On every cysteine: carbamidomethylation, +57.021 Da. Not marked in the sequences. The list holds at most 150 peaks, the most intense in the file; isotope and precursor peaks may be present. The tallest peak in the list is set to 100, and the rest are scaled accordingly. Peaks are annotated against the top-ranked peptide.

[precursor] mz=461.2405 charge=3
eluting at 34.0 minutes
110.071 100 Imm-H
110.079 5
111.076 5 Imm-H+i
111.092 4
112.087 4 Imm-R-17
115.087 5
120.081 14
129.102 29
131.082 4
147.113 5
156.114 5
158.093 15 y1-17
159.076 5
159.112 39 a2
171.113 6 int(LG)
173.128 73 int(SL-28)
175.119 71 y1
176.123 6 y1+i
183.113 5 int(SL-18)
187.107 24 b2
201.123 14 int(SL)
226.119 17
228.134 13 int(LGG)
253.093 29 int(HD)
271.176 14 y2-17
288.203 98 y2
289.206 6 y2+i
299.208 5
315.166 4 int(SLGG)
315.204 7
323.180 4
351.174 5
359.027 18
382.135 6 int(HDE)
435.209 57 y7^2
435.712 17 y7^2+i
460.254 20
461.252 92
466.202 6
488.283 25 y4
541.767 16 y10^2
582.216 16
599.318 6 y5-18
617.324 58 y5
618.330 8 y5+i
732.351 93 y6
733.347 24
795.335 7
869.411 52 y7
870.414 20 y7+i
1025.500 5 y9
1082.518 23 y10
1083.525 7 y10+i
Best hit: VSLGGVHDEAEIR, probability 99%
PTMs: none
Chemical formula: C58H96N18O21
Intensity explained: 76%
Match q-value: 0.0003

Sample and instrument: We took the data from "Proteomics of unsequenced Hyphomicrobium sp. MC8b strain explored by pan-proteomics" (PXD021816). The sample originates from Hyphomicrobium sp. MC8b. Digestion enzyme: trypsin. MS/MS acquired on Q Exactive HF.